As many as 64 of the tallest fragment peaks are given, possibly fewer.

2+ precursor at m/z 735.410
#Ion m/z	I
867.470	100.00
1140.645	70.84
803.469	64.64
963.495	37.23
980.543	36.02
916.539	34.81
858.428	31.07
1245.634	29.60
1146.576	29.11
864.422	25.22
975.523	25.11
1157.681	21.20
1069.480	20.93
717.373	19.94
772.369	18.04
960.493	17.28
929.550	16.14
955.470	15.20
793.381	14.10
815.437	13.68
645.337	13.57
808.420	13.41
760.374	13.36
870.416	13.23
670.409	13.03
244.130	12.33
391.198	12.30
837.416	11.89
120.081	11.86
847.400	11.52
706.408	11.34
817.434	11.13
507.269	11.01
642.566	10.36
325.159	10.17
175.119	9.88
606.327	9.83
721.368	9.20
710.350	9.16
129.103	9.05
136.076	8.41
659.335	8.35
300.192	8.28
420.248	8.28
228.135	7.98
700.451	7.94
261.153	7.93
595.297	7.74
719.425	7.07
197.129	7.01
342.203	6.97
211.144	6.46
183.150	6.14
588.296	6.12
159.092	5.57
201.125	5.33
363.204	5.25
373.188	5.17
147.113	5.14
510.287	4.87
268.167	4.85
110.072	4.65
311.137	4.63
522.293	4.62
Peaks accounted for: 120.081 (imm(F)), 129.103 (y1-18), 136.076 (imm(Y)), 147.113 (y1), 244.130 (b3), 363.204 (a4), 373.188 (b4-18), 391.198 (b4), 510.287 (y4), 803.469 (y7-64), 867.470 (y7), 980.543 (y8)
Call: TAAFVLPM[Oxidation]LTYVK [0.99]
Modified residues: oxidation on M8; Cleavages seen: 6 of 12; Source protein: RNA helicase (BN1205_054780, V4Z364); Species: Toxoplasma gondii; Measured neutral mass: 1468.805 Da; Residues the ladder does not order: T1-A3, P7-L9, T10-V12

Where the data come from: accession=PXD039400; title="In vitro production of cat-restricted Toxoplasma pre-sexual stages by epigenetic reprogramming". Species listed for the study: Homo sapiens and Toxoplasma gondii RH. Infected human fibroblasts were lysed in cell lysis buffer. Proteins were stacked on a NuPAGE gel and digested in-gel with trypsin. NanoLC-MS/MS used a 200 cm µPAC column, a 360-min gradient and a Q Exactive HF. Protein cleavage by trypsin. The instrument was Q Exactive HF.